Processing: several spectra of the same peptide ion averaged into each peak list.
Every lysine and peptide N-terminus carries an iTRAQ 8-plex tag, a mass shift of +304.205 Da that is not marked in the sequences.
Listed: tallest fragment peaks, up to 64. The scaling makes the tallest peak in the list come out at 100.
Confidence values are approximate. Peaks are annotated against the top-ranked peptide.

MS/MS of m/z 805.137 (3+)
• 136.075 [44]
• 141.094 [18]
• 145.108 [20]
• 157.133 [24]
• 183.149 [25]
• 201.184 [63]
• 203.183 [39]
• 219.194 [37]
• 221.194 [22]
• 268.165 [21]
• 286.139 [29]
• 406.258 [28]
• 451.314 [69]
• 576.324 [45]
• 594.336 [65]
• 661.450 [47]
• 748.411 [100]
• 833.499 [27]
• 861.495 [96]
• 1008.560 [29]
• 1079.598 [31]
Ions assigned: 268.165 (int(PGI)) | 286.139 (int(STP)) | 406.258 (b1) | 451.314 (y1) | 576.324 (b3-H2O) | 594.336 (b3) | 661.450 (y3) | 748.411 (b5) | 833.499 (y13^2+) | 861.495 (b6) | 1008.560 (b7) | 1079.598 (b8)
Rank 1: TSTPGIFAIGDVAAFPLK (prob. 0.90)
Modifications: only the fixed ones; Formula: C99[13C]14H181N25[15N]2O30; Calculated monoisotopic mass: 2412.3878 Da; Matched intensity: 67%; Backbone bonds with an ion: 8 of 17; Order taken from the database: S2-T3, P4-G5, I9-F15, P16-L17

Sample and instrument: Organism of origin: Arabidopsis thaliana. Fragmentation mode: HCD.